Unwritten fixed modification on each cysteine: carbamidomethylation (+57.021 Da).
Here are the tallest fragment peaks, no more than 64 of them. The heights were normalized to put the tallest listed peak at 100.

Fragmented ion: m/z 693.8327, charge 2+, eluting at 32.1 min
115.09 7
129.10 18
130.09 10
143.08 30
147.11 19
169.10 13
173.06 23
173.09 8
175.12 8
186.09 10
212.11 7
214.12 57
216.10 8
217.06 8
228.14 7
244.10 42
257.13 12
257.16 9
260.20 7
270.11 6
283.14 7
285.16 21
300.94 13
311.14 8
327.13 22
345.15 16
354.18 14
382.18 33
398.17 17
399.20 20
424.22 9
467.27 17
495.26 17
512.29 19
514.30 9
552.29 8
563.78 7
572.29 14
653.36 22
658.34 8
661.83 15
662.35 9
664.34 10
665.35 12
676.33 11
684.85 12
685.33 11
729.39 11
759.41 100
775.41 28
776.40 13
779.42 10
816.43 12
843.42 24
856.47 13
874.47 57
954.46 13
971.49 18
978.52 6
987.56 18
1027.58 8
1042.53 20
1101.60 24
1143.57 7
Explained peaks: 147.11 [y1 +K]; 260.20 [y2 +I]; 658.34 [y5 +M(ox)NH]; 729.39 [y6 +A]; 843.42 [y7 +N]; 971.49 [y8 +Q]; 1042.53 [y9 +A]; 1143.57 [y10 +T]; 572.29 [y10++]; 173.06 [b2 +DG]; 244.10 [b3 +A]; 345.15 [b4 +T]; 129.10 [y1-H2O]; 130.09 [y1-NH3]; 954.46 [y8-NH3]; 978.52 [y9-CH4SO]; 563.78 [y10-NH3++]; 327.13 [b4-H2O]; 398.17 [b5-H2O]; 216.10 [a3]
Match: DGATAQNAM(ox)NHIK (0.90); or DGATAQNAMNH(ox)IK (0.05)
These differ only in where the modification sits.
Molecular formula: C55H91N19O21S; Calculated monoisotopic mass: 1385.6358 Da; Mass error: +10.9 ppm; Bond coverage: 9 of 12; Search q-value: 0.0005; Measured neutral mass: 1385.651 Da; Peptide ends: one end was not made by the enzyme; Order taken from the database: D1-G2, M9-H11

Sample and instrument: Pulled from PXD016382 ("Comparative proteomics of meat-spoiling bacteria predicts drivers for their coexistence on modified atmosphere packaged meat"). Experimental condition: material: bacterial cells; medium: meat simulation medium; time: exponential growth phase. Peptides were produced with trypsin as the protease. MS/MS on Q Exactive HF-X, fragmentation by HCD.